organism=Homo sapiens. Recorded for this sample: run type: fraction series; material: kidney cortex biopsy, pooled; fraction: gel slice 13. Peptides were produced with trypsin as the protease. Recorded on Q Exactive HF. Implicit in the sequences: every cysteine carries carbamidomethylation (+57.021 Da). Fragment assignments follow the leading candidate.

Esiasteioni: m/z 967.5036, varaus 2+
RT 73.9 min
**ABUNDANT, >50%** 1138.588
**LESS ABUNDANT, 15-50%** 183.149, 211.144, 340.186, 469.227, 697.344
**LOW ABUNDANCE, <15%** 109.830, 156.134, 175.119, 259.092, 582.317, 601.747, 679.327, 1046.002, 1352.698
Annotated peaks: y1 = 175.12 | y10 = 1138.59 | y12 = 1352.70 | b2 = 211.14 | b3 = 340.19 | b4 = 469.23 | b5 = 582.32 | b6 = 697.34 | b6-H2O = 679.33 | a2 = 183.15 | EE internal = 259.09
Sequence: [+26.0157]-LAEELDVPVYLYGEAAR
Reliability: 0.40
Neutral mass: 1932.993 Da